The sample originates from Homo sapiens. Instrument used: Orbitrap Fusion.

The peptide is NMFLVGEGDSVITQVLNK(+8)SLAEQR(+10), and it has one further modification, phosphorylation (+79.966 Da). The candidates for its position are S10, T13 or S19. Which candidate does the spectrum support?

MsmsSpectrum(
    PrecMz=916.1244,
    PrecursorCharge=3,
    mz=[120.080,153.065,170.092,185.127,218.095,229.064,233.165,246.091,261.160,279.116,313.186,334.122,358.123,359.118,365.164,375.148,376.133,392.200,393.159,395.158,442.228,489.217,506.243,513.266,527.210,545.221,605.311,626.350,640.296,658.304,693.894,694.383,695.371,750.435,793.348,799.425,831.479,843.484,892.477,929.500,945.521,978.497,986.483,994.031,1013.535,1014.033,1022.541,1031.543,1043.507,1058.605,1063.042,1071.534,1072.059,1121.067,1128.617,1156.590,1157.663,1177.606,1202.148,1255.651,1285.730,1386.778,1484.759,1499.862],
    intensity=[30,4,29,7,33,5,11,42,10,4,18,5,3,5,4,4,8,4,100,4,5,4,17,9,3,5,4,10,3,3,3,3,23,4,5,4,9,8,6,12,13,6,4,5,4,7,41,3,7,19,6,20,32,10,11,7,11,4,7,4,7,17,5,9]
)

So it is S19: NMFLVGEGDSVITQVLNK(+8)S(ph)LAEQR(+10). There is a fit between y6 at 793.348, y8 at 1043.507 and y9 at 1156.590 and S19, and none between y6 at 793.348, y8 at 1043.507 and y9 at 1156.590 and T13. Take y8 at 1043.507, y9 at 1156.590 and y12 at 1484.759: this evidence fits S19 and not S10.

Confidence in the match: near certain
Peaks accounted for: y1 at 185.127; y2 at 313.186; y3 at 442.228; y4 at 513.266; y5 at 626.350; y6 at 793.348; y8 at 1043.507; y9 at 1156.590; y10 at 1255.651; y12 at 1484.759; y13^2 at 799.425; y15^2 at 892.477; y17^2 at 978.497; y19^2 at 1071.534; y20^2 at 1121.067; y21^2 at 1177.606; b2 at 246.091; b3 at 393.159; b4 at 506.243; b5 at 605.311; y6-H3PO4 at 695.371; y7-H3PO4 at 831.479; y8-H3PO4 at 945.521; y9-H3PO4 at 1058.605; y11-H3PO4 at 1285.730; y12-H3PO4 at 1386.778; y12-H3PO4^2 at 693.894; y13-H3PO4 at 1499.862; y13-H3PO4^2 at 750.435; y15-H3PO4^2 at 843.484; y18-H3PO4^2 at 994.031; y19-H3PO4^2 at 1022.541; y21-H3PO4^2 at 1128.617; y22-H3PO4^2 at 1202.148; b2-NH3 at 229.064; b3-H2O at 375.148; b3-NH3 at 376.133; b4-NH3 at 489.217; a2 at 218.095; a3 at 365.164; internal FL-CO at 233.165; internal FL at 261.160; internal MF at 279.116; internal GEGD at 359.118; internal MFL at 392.200; imm F at 120.080